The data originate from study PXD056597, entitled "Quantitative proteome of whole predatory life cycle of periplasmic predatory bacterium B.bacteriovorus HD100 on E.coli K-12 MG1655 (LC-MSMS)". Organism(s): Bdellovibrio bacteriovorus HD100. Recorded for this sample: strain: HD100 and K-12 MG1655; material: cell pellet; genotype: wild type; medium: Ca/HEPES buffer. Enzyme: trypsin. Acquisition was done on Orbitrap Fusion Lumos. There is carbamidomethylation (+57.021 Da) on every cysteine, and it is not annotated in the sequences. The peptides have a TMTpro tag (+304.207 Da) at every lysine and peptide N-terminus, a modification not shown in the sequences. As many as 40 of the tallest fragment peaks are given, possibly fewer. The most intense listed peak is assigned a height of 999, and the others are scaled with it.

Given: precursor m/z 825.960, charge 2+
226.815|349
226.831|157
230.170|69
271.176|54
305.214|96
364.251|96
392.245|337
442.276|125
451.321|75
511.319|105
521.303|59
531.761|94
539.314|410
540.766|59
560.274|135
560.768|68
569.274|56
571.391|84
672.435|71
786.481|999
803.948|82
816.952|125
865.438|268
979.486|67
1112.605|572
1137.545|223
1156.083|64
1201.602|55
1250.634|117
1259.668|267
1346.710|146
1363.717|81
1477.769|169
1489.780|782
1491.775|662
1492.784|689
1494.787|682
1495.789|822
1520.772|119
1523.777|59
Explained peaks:
271.176	y2-NH3+
305.214	intact tag
364.251	a1+
392.245	b1+
511.319	a2+
521.303	b2-H2O+
539.314	b2+
571.391	y5+
672.435	y6+
786.481	y7+
816.952	precursor-H2O++
865.438	b5+
979.486	b6+
1112.605	y10+
1137.545	b8+
1250.634	b9+
1259.668	y11+
1363.717	b10+
Best match: SFPNDNTGIILR
ID confidence: 0.99
Could also be: none close
Formula: C67[13C]7H120N18[15N]2O22
Calculated mass: 1649.9062 Da
Intensity explained: 42%
Bond coverage: 8 of 11
Protein: FecR protein domain-containing protein (Bd3031, Q6MIW4)
Protein positions: 127-138
Measured neutral mass: 1649.905 Da
Stretches of unproven order: P3-D5, L11-R12